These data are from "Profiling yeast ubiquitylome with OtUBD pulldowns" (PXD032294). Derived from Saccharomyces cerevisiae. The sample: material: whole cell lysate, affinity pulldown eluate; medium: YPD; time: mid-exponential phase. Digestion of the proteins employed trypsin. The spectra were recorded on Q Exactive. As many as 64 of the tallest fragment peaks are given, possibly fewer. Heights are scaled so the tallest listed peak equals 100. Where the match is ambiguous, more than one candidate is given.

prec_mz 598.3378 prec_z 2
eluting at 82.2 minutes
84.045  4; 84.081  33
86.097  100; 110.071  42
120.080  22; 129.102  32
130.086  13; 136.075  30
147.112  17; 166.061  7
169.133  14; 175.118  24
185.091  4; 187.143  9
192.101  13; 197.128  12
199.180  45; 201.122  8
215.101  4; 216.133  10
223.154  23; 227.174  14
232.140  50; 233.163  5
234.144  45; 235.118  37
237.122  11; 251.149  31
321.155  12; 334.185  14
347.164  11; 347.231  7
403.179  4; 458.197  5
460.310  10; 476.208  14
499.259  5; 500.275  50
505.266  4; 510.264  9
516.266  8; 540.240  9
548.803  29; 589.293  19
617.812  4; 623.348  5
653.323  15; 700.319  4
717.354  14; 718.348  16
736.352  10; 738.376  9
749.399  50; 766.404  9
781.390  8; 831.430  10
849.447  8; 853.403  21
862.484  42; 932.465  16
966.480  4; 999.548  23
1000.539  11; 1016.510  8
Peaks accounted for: 86.097 -> imm L/I; 749.399 -> y7; 500.275 -> y9^2+; 199.180 -> internal LL-CO; 234.144 -> y2; 862.484 -> y8; 110.071 -> imm H; 235.118 -> internal PH; 84.081 -> imm K-NH3; 129.102 -> y1-H2O; 251.149 -> internal HL; 548.803 -> y10^2+; 999.548 -> y9; 223.154 -> internal HL-CO; 147.112 -> y1; 718.348 -> b7-H2O; 169.133 -> a2; 227.174 -> internal LL; 334.185 -> b3; 130.086 -> y1-NH3; 197.128 -> b2; 460.310 -> y4; 216.133 -> y2-H2O; 736.352 -> b7; 831.430 -> b8-H2O; 201.122 -> internal LS; 849.447 -> b8; 347.231 -> y3; 403.179 -> internal LSSD
Proposed sequence: VPHLSSDLLSK
Estimated confidence: near certain
Modified residues: none | Molecular formula: C53H90N14O17 | Monoisotopic mass: 1194.6608 Da | Share of listed intensity explained: 65% | Bonds covered: 8 of 10 | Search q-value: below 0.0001 | Protein: Ribosome quality control complex subunit 2 (RQC2, Q12532) | Location: 228-238 | Organism: Saccharomyces cerevisiae | Neutral mass: 1194.661 Da | Residues whose order the peaks leave open: S5-D7